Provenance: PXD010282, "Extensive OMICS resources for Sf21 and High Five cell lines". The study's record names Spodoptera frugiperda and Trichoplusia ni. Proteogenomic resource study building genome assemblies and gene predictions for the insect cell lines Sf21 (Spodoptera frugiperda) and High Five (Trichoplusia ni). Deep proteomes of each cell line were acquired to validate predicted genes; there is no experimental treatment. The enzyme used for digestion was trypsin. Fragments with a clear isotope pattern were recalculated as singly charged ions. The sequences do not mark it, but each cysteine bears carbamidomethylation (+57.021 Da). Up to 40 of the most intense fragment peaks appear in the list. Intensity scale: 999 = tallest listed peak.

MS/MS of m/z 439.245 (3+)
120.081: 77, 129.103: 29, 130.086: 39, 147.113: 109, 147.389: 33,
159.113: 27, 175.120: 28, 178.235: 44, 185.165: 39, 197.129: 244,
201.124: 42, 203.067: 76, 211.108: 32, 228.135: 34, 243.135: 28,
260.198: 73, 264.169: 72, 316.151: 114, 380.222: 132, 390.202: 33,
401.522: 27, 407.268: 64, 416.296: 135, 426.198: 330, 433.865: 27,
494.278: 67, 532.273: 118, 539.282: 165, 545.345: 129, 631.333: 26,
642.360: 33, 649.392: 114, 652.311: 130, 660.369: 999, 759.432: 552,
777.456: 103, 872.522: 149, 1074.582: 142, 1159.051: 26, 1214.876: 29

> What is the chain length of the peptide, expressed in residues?
Number of residues: 11.

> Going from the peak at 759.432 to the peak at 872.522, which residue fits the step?
The step is 113.090; leucine or isoleucine (L/I) has residue mass 113.084 and matches it.

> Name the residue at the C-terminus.
K, lysine.

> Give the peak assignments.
{"147.113": "y1+ +K", "416.296": "y3+ +IR", "545.345": "y4+ +E", "660.369": "y5+ +D", "759.432": "y6+ +V", "380.222": "y6++", "872.522": "y7+ +L", "494.278": "y8++ +D", "1074.582": "y9+ +S", "129.103": "y1-H2O+", "130.086": "y1-NH3+", "264.169": "y4-H2O++", "642.360": "y5-H2O+", "426.198": "b4-H2O+", "539.282": "b5-H2O+", "201.124": "internal LS", "203.067": "internal SD", "243.135": "internal EI", "316.151": "internal LSD"}

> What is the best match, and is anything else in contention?
1) QLSDLVDEIRK (0.99)

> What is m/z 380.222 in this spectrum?
At m/z 380.222: y6++, corresponding to the last 6 residues (VDEIRK), charge 2+.

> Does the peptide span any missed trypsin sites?
Count: 1. Location: after R10.

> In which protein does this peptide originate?
Coronin (LOC118275221, A0A9R0EXD6, Spodoptera frugiperda), residues 522 to 532; number of other genes with the same peptide: 2.

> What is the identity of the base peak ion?
The identity of the m/z 660.369 peak is y5+: the last 5 residues (DEIRK), charge 1+.